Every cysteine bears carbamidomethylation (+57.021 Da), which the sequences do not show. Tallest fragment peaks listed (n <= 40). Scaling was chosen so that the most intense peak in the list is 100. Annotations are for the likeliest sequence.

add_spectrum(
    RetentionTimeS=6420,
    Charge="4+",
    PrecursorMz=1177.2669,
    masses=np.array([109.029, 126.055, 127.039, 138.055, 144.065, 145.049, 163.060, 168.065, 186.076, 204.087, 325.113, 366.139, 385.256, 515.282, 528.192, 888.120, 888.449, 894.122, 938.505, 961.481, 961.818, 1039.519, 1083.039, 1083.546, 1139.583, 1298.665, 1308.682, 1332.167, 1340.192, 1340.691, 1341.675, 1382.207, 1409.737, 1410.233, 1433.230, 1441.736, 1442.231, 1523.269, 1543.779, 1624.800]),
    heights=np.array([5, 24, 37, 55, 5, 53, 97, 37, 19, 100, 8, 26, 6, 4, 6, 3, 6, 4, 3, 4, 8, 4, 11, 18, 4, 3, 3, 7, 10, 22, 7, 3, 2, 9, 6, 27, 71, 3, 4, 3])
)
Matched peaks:
HexNAc fragment oxonium 138.055
HexNAc fragment oxonium 144.065
HexNAc-2H2O oxonium 168.065
HexNAc-H2O oxonium 186.076
HexNAc oxonium 204.087
HexHexNAc oxonium 366.139
y3 385.256
b5 515.282
Hex2HexNAc oxonium 528.192
y16^2 938.505
Y1^3 961.481
Y1^3+i 961.818
y18^2 1039.519
y19^2 1083.039
y19^2+i 1083.546
y20^2 1139.583
Y0^2 1340.192
Y0^2+i 1340.691
Y1^2 1441.736
Y1^2+i 1442.231
Top hit: TSVN[+2026.6870]LSSDGQIIASQFM[+15.9949]AYHKPLR, 90%
Mods: an N-glycan of composition HexNAc2Hex10 on N4 and oxidation on M17 | Chemical formula: C193H313N35O97S | Intensity explained: 61% | Cleavages seen: 5 of 23 | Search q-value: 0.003 | Taxon: Mus musculus | Precursor neutral mass: 4705.038 Da

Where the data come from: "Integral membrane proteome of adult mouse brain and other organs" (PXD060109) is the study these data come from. Organism(s): Mus musculus. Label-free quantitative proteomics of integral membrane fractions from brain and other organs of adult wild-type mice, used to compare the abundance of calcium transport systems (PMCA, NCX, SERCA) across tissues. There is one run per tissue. Experimental condition: genotype: wild type; material: intestine; extract: integral membrane fraction (carbonate-extracted); time: adult. enzyme=trypsin.